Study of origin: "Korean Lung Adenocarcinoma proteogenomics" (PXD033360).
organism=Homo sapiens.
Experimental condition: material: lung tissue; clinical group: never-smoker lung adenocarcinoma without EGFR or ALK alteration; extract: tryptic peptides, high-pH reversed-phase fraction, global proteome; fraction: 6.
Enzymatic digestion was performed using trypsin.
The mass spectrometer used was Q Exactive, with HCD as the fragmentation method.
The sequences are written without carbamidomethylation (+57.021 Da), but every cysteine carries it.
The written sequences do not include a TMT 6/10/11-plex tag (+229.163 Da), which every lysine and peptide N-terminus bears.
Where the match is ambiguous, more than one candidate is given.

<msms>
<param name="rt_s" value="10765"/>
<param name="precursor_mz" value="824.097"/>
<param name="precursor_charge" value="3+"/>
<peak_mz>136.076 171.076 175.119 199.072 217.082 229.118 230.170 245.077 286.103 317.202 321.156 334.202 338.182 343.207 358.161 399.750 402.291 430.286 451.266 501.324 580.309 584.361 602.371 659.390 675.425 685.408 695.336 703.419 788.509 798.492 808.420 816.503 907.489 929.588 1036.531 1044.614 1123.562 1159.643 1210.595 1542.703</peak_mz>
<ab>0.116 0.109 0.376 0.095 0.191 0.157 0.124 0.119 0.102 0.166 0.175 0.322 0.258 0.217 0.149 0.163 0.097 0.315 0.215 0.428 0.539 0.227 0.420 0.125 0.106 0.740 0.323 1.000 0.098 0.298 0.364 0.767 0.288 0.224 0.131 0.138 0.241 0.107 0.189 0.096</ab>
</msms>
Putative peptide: SIATTLIDDTSSEVLDELYR (confidence 99%)
Modified residues: only the fixed ones
Chemical formula: C104[13C]4H177N24[15N]O40
Theoretical neutral mass: 2469.2689 Da
Cleavages seen: 19 of 19
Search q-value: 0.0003
From protein: Tumor necrosis factor alpha-induced protein 8 (TNFAIP8, O95379)
Location: 37-56
Protein's organism: Homo sapiens
Explained peaks: b5 703.419, b6 816.503, b5-H2O 685.408, y4 580.309, b3 501.324, b4 602.371, y1 175.119, y6 808.420, y5 695.336, b2 430.286, b6-H2O 798.492, y7 907.489, y2 338.182, y9 1123.562, b4-H2O 584.361, b7 929.588, y3 451.266, internal-DT 217.082, y10 1210.595, y2-NH3 321.156, b1 317.202, internal-ID 229.118, internal-LDE 358.161, b8 1044.614, y8 1036.531, tag ion 230.170, internal-DE 245.077, imm Y 136.076, b9 1159.643, a5 675.425, a6 788.509, a2 402.291, internal-DT-H2O 199.072